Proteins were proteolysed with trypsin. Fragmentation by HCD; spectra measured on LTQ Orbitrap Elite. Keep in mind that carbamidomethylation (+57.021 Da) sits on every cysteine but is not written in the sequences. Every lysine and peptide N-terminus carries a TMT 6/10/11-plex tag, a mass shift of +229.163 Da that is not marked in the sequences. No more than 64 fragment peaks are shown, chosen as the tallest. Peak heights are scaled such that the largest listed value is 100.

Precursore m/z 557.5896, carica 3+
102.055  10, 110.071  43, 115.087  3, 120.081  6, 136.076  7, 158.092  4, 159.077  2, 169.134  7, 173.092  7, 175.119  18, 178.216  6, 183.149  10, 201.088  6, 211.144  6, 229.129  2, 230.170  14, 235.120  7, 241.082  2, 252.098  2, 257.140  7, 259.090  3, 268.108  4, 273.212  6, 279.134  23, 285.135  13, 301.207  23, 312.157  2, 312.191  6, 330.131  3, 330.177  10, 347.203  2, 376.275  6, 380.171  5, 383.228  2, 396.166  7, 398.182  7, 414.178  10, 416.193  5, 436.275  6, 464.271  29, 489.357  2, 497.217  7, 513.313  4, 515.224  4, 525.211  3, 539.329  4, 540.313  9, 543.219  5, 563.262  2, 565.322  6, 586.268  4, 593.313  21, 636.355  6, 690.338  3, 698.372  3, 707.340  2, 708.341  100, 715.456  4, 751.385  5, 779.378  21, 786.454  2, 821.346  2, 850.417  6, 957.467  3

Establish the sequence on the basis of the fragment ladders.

Neutral precursor mass: 1669.747 Da, from m/z 557.5896 at charge 3+.

With water plus a proton (19.018) as the starting point, the y ladder from the C-terminus reads:
y2 279.134: +260.116 = a gap (could be L/I + M(+15.99), or P + Y, in either order)
y3 416.193: +137.059 = H
y4 563.262: +147.069 = F
y6 821.346: +258.084 = perhaps E + E
Step from the final y ion to the whole peptide (MH+): 849.41 = an unread stretch

b series, read from the N-terminus, beginning at a proton (1.007):
b1 301.207: +300.200 = A with the terminal +229.16
b2 464.271: +163.064 = Y
b3 593.313: +129.042 = E
b4 708.341: +115.028 = D
b5 779.378: +71.037 = A
b6 850.417: +71.039 = A

The steps fix AYEDAA<258.084>FH<260.116>, where a mass stands for residues that they leave open.

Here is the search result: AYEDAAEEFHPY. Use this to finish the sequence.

258.084: EE, 258.085 by calculation
260.116: PY, 260.116 by calculation
Whole peptide: calculated 1669.746 Da, measured 1669.747.

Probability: 0.99
Interpreted peaks:
279.134,y2 +PY
416.193,y3 +H
563.262,y4 +F
821.346,y6 +EE
301.207,b1 +A
464.271,b2 +Y
593.313,b3 +E
708.341,b4 +D
779.378,b5 +A
850.417,b6 +A
398.182,y3-H2O
273.212,a1
436.275,a2
565.322,a3
751.385,a5
173.092,int(AE-CO)
201.088,int(AE)
235.120,int(HP)
241.082,int(EE-H2O)
257.140,int(FH-CO)
259.090,int(EE)
285.135,int(FH)
330.131,int(AEE)
396.166,int(EFH-H2O)
414.178,int(EFH)
543.219,int(EEFH)
102.055,Imm-E
110.071,Imm-H
120.081,Imm-F
136.076,Imm-Y
230.170,tag ion